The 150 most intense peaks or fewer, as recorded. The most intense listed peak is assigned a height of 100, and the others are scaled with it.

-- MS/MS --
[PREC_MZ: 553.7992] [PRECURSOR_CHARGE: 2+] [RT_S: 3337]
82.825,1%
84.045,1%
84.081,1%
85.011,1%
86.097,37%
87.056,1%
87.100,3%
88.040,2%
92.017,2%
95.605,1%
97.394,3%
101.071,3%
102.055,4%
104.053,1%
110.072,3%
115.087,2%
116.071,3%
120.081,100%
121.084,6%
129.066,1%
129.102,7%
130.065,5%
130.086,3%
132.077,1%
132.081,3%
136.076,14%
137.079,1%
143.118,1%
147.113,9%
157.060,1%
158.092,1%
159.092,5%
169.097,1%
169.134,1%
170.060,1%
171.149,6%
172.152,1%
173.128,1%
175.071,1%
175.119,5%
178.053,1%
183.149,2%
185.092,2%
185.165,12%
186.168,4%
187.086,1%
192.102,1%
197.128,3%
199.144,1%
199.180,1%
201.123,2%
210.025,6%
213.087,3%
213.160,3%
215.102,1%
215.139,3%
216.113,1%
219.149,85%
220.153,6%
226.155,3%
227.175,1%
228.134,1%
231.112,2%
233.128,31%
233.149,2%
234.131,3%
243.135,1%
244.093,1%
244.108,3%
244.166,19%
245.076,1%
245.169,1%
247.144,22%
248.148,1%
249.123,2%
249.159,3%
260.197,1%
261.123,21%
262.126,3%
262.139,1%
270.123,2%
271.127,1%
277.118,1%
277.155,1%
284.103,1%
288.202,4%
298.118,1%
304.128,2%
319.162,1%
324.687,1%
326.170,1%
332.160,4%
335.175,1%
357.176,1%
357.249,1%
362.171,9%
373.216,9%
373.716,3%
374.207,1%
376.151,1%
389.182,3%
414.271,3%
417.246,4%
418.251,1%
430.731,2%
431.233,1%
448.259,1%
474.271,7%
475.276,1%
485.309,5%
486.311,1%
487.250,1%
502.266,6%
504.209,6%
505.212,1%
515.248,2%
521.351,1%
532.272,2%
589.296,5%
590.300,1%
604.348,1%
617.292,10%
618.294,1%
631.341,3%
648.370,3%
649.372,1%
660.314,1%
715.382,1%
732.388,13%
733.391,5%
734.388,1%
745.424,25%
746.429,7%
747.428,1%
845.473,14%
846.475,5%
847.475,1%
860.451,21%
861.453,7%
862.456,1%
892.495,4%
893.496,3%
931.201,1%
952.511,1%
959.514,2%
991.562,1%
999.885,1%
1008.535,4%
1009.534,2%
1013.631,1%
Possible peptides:
- FVDPYAGLPK | confident
Mods: none
Precursor mass error: +2.8 ppm
Explained intensity: 68%
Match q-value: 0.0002
Protein: Elongation factor-1 gamma (PLOB_00026268, A0ABN8RSY3)
Location: 267-276
Organism: Porites lobata
Measured neutral mass: 1105.584 Da
Order taken from the database: none
Interpreted peaks: 84.081 is Imm-K-NH3, 86.097 is Imm-L/I, 87.100 is Imm-L/I M+1, 88.040 is Imm-D, 101.071 is internal-AG-CO, 120.081 is Imm-F, 121.084 is Imm-F M+1, 129.066 is internal-AG, 129.102 is y1-H2O, 130.086 is y1-NH3, 136.076 is Imm-Y, 137.079 is Imm-Y M+1, 147.113 is y1, 185.092 is internal-DP-CO, 213.087 is internal-DP, 215.102 is internal-VD, 219.149 is a2, 220.153 is a2 M+1, 226.155 is y2-H2O, 233.128 is internal-PY-CO, 234.131 is internal-PY-CO M+1, 244.166 is y2, 245.169 is y2 M+1, 247.144 is b2, 248.148 is b2 M+1, 261.123 is internal-PY, 262.126 is internal-PY M+1, 324.687 is y6++, 332.160 is internal-PYA, 357.249 is y3, 362.171 is b3, 373.216 is y7++, 373.716 is y7++ M+1, 376.151 is internal-DPY, 389.182 is internal-PYAG, 414.271 is y4, 430.731 is y8++, 431.233 is y8++ M+1, 485.309 is y5, 486.311 is y5 M+1, 502.266 is internal-PYAGL, 631.341 is y6-NH3, 648.370 is y6, 649.372 is y6 M+1, 745.424 is y7, 746.429 is y7 M+1, 747.428 is y7 M+2, 860.451 is y8, 861.453 is y8 M+1, 862.456 is y8 M+2, 959.514 is y9

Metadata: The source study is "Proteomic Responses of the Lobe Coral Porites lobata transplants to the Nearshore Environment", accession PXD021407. The sample comes from Porites lobata. Recorded for this sample: material: coral fragment; extract: host S9 post-mitochondrial protein fraction, tryptic digest. Digested with trypsin. Spectra were acquired by HCD fragmentation; the instrument was Q Exactive.